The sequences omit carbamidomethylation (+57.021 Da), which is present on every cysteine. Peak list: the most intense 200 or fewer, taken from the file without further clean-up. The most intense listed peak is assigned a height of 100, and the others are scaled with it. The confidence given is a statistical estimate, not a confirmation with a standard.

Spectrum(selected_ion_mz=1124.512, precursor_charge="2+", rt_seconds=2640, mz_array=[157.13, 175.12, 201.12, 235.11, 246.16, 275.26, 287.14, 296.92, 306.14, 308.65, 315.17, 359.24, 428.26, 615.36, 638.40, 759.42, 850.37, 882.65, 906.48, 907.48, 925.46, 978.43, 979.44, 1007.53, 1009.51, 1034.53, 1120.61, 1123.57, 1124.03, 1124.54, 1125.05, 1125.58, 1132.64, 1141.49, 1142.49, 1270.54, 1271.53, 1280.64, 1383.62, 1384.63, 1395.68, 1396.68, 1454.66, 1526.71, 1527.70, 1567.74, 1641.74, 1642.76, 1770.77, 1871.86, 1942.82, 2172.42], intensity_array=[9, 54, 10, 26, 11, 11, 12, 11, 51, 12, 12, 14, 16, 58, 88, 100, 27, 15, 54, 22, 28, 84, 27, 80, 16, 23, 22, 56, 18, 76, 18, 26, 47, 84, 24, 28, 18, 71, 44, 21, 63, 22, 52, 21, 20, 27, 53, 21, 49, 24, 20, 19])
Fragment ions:
* 175.12 = y1
* 615.36 = y5
* 759.42 = y7
* 906.48 = y8
* 1007.53 = y9
* 1120.61 = y10
* 1280.64 = y11
* 1395.68 = y12
* 1526.71 = y13
* 1641.74 = y14
* 1770.77 = y15
* 235.11 = b2
* 306.14 = b3
* 907.48 = y8 13C
* 1396.68 = y12 13C
* 1527.70 = y13 13C
Top hit: YAAATEDMDCLTFGSPVLMR, 99%
Mods: only the fixed ones | Elemental formula: C96H150N24O32S3 | Monoisotopic mass: 2247.0010 Da | Protein: Flap endonuclease 1 (FEN1, P39748) | Residues: 173-192 | Neutral mass: 2247.009 Da

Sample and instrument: The sample material stems from Homo sapiens. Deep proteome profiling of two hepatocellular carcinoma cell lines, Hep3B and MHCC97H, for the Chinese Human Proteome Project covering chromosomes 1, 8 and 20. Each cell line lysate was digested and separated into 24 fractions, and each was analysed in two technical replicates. Fragmentation mode: HCD.